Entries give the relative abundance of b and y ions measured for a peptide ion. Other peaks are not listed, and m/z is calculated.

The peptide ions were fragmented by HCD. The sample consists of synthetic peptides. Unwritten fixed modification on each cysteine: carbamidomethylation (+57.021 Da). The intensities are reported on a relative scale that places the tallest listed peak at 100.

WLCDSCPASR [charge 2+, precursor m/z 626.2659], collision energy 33
175.12	8	y1
262.15	3	y2
300.17	10	b2
333.19	2	y3
430.24	25	y4
460.20	3	b3
476.68	3	y8^2
533.23	1	y9^2
590.27	12	y5
677.30	43	y6
792.33	32	y7
952.36	100	y8
1065.45	29	y9

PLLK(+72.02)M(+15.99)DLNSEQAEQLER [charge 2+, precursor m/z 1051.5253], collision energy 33
175.12	42	y1
211.14	100	b2
304.16	18	y2
324.23	42	b3
417.25	18	y3
524.34	38	b4
545.30	34	y4
671.38	14	b5
674.35	24	y5
745.38	27	y6
786.41	20	b6
873.44	38	y7
889.91	7	y14^2
899.49	9	b7
1002.49	26	y8
1013.53	6	b8
1089.52	69	y9
1203.56	84	y10
1229.61	7	b10
1316.64	65	y11
1431.67	82	y12
1578.71	33	y13
1778.82	15	y14

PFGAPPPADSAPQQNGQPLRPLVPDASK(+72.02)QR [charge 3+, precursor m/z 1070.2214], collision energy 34
175.12	58	y1
245.13	18	b2
302.15	88	b3
373.19	28	b4
470.24	13	b5
661.36	100	y5
774.95	12	y13^2
873.44	16	y7
1101.09	70	y19^2
1136.61	7	y20^2
1180.13	68	y21^2
1182.65	17	y10
1273.16	12	y23^2
1274.65	12	b25^2
1321.69	58	y24^2
1370.21	35	y25^2
1418.74	32	y26^2

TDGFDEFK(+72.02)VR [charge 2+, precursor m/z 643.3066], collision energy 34
175.12	24	y1
217.08	37	b2
274.10	33	b3
274.19	12	y2
421.17	2	b4
474.30	21	y3
506.76	1	y7^2
536.20	1	b5
556.25	1	b9^2
621.37	45	y4
750.41	47	y5
865.44	100	y6
1012.51	21	y7
1069.53	68	y8
1184.56	12	y9

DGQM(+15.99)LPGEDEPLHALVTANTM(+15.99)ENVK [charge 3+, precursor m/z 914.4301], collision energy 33
147.11	16	y1
173.06	10	b2
246.18	9	y2
301.11	76	b3
360.22	11	y3
369.18	18	y6^2
448.15	100	b4
489.27	5	y4
561.23	13	b5
636.30	7	y5
737.35	5	y6
851.39	7	y7
891.96	7	y16^2
922.43	10	y8
1023.48	23	y9
1042.50	14	y19^2
1091.03	65	y20^2
1122.55	18	y10
1147.57	10	y21^2
1235.63	16	y11
1306.67	15	y12
1443.73	5	y13
1653.86	7	y15

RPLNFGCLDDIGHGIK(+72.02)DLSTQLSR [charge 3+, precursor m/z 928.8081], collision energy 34
175.12	18	y1
254.16	3	b2
262.15	7	y2
367.25	2	b3
375.24	6	y3
481.29	3	b4
503.29	4	y4
604.34	9	y5
628.36	3	b5
685.38	3	b6
691.37	20	y6
713.89	29	y12^2
742.40	11	y13^2
776.87	17	b14^2
798.94	19	y14^2
804.46	42	y7
856.45	7	y15^2
919.48	46	y8
958.49	2	b8
970.51	2	y17^2
1119.60	65	y9
1152.57	3	y20^2
1232.68	25	y10
1289.71	100	y11
1358.65	21	b12
1426.76	7	y12
1483.79	13	y13
1552.73	5	b14

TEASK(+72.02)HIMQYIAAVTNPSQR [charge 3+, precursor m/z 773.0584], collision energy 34
175.12	13	y1
231.10	15	b2
244.13	2	y4^2
295.15	1	b5^2
301.16	1	y5^2
302.13	6	b3
303.18	4	y2
390.21	3	y3
420.22	2	b7^2
485.74	3	b8^2
487.26	44	y4
549.77	25	b9^2
589.28	1	b5
601.31	32	y5
631.30	29	b10^2
674.35	4	y12^2
687.84	5	b11^2
702.35	83	y6
723.36	4	b12^2
726.34	11	b6
801.42	44	y7
839.43	18	b7
872.46	60	y8
943.50	100	y9
970.47	20	b8
1056.58	14	y10
1098.52	45	b9
1219.64	5	y11
1261.59	35	b10
1347.70	2	y12
1374.67	6	b11
1445.71	3	b12
1478.74	2	y13
1516.75	3	b13
1591.83	1	y14

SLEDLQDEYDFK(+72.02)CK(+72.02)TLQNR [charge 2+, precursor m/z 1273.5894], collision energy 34
175.12	100	y1
201.12	62	b2
289.16	23	y2
330.17	18	b3
417.22	38	y3
445.19	39	b4
530.30	30	y4
631.35	51	y5
831.47	32	y6